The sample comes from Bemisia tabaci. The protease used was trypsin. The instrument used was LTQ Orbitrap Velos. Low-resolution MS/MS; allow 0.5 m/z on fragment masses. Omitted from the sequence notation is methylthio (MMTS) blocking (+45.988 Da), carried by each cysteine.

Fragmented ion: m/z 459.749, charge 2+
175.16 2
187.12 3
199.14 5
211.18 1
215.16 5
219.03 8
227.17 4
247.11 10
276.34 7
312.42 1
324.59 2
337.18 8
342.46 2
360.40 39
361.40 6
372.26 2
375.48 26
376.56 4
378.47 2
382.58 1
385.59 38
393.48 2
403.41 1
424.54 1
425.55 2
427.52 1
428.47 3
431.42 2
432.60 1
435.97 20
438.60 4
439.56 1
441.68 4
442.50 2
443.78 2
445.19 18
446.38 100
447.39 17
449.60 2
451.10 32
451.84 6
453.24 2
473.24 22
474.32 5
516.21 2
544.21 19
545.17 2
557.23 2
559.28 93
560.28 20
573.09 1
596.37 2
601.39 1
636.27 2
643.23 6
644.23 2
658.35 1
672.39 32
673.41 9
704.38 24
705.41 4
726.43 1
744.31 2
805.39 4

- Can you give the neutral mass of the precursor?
  With 1.00728 as the proton mass, (m/z − 1.00728) × 2 = 917.483 Da.

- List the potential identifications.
  CPIIAVTR, probability 0.99

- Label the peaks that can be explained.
  175.16 is y1, 219.03 is a2, 247.11 is b2, 276.34 is y2, 337.18 is y6^2, 360.40 is b3, 361.40 is b3 M+1, 375.48 is y3, 376.56 is y3 M+1, 385.59 is y7^2, 445.19 is a4, 446.38 is y4, 447.39 is y4 M+1, 451.10 is parent-H2O^2, 473.24 is b4, 474.32 is b4 M+1, 544.21 is b5, 545.17 is b5 M+1, 559.28 is y5, 560.28 is y5 M+1, 643.23 is b6, 644.23 is b6 M+1, 672.39 is y6, 673.41 is y6 M+1, 744.31 is b7

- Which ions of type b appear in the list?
  b2, b3, b4, b5, b6 and b7.

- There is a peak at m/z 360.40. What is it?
  Ion: b3. m/z: 360.40. Corresponds to the first 3 residues (CPI), charge 1+.

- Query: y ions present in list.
  y1, y2, y3, y4, y5, y6 and y7.

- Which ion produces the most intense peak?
  m/z 446.38 represents y4, namely the last 4 residues (AVTR), charge 1+.